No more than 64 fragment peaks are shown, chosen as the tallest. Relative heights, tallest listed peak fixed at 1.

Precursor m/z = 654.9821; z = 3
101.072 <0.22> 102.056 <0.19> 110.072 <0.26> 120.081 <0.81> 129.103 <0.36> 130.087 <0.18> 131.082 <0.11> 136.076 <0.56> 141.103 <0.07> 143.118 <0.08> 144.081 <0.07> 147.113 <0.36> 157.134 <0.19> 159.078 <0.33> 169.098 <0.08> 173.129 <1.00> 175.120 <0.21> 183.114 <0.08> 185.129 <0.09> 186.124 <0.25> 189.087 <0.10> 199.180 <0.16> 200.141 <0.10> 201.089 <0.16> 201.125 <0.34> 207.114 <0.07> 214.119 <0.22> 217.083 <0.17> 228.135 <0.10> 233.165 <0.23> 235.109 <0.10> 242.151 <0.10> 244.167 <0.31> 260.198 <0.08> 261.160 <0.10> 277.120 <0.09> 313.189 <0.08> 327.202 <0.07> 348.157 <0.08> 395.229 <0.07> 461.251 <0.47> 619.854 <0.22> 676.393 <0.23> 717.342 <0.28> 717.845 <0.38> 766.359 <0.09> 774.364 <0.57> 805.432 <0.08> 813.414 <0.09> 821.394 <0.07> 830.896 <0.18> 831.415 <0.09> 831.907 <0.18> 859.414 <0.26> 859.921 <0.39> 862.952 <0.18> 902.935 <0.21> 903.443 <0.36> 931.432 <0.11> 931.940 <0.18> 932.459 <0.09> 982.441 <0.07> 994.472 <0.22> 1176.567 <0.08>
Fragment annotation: {"y1 +R": 175.12, "y7++": 461.25, "y11++": 717.34, "y12++ +N": 774.36, "y13++ +L": 830.90, "y14++ +G": 859.41, "y15++ +S": 902.94, "y16++ +G": 931.43, "b2 +TG": 159.08, "a2": 131.08, "Imm-Q": 101.07, "Imm-E": 102.06, "Imm-F": 120.08, "Imm-Y": 136.08, "y11++ M+1": 717.85, "y14++ M+1": 859.92, "y15++ M+1": 903.44, "y16++ M+1": 931.94}
Peptide: TGSGLNSFYDQREYIGR [99%]
Mods: none; Precursor mass error: +0.7 ppm; Cleavages seen: 8 of 16; Protein match: E3 SUMO-protein ligase RanBP2 (RANBP2, P49792)

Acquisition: The sample was obtained from Homo sapiens. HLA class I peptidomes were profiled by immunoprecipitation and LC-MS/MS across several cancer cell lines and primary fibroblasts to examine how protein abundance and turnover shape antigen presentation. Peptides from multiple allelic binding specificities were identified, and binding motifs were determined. Sample conditions: material: cells; extract: HLA class I bound peptides (immunoprecipitation); fraction: SCX fraction 2. Fragmented using HCD.